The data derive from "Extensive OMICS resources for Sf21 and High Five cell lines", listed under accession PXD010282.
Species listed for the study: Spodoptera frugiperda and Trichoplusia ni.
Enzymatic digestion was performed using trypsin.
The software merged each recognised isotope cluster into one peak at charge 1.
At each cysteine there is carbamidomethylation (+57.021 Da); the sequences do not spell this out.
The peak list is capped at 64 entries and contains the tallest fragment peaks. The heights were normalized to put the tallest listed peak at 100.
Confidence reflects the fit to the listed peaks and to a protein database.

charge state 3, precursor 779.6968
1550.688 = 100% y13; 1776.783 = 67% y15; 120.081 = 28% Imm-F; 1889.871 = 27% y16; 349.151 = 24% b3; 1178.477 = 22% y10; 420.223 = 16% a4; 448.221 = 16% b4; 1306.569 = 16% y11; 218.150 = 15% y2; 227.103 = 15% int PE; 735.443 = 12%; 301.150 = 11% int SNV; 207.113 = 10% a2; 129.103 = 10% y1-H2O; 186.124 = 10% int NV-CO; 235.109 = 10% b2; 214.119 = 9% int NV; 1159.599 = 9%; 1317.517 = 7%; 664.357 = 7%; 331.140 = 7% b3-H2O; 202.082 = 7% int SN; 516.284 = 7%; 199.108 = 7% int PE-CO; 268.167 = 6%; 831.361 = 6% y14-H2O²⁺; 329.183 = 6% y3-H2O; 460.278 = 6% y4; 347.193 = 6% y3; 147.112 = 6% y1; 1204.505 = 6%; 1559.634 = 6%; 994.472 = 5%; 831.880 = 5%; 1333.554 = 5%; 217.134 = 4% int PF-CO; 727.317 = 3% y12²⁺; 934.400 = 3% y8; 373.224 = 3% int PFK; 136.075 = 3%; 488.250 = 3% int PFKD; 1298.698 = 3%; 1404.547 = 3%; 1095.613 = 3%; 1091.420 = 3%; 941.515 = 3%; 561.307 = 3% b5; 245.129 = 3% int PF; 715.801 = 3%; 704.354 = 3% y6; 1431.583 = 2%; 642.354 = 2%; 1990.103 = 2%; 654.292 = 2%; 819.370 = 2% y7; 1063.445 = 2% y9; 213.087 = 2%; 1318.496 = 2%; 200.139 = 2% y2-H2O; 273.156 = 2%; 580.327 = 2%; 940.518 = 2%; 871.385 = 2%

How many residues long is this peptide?
Peptide length = 20 residues.

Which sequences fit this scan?
FSNVIPEPFKDEDDEDIEAK, confident

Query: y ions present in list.
y1, y2, y3, y4, y6, y7, y8, y9, y10, y11, y12, y13, y15 and y16.

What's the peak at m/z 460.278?
The ion y4 gives the peak at m/z 460.278; it corresponds to the last 4 residues (IEAK), charge 1+.

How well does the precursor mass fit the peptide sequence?
Using the theoretical m/z of 779.6971, one obtains an error of -0.4 ppm.

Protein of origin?
25S rRNA (Cytosine-C(5))-methyltransferase nop2 (LOC113505801, A0A7E5WUC3, Trichoplusia ni), residues 625 to 644.